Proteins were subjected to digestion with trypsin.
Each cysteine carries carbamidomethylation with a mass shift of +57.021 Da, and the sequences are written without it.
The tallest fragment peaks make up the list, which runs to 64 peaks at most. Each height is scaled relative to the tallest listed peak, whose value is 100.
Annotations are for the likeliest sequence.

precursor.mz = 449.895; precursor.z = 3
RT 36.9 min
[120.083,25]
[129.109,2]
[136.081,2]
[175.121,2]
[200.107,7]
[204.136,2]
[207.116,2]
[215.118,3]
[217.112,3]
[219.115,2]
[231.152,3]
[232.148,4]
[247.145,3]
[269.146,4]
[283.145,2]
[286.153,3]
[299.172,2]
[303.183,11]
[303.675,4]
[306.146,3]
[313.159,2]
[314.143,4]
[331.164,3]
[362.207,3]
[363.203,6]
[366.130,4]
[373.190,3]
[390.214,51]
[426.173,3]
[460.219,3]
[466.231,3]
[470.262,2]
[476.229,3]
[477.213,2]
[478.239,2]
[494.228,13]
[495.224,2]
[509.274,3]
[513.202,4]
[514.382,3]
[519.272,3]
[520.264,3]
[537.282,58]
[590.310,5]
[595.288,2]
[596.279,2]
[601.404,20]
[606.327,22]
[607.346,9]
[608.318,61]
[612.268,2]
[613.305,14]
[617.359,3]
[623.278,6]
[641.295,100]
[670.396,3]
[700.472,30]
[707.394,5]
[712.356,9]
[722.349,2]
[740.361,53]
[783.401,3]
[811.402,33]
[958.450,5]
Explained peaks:
| m/z | ion |
|---|---|
| 120.083 | imm(F) |
| 175.121 | y1 |
| 215.118 | y2-NH3 |
| 219.115 | int AF |
| 247.145 | int FV |
| 269.146 | y5^2 |
| 286.153 | y3-NH3 |
| 303.183 | y3 |
| 306.146 | int AFS |
| 313.159 | b3-H2O |
| 314.143 | b3-NH3 |
| 331.164 | b3 |
| 366.130 | int SDY |
| 373.190 | y4-NH3 |
| 390.214 | y4 |
| 466.231 | a4 |
| 494.228 | b4 |
| 509.274 | y9^2 |
| 513.202 | int SDYF |
| 519.272 | y5-H2O |
| 520.264 | y5-NH3 |
| 537.282 | y5 |
| 590.310 | y6-H2O |
| 608.318 | y6 |
| 613.305 | a5 |
| 623.278 | b5-H2O |
| 641.295 | b5 |
| 707.394 | y7 |
| 722.349 | b6-H2O |
| 740.361 | b6 |
| 811.402 | b7 |
Possible peptides:
1. KSDYFVAFSAGR	confident
Intensity explained: 74%
Residues whose order the peaks leave open: K1-D3, A10-G11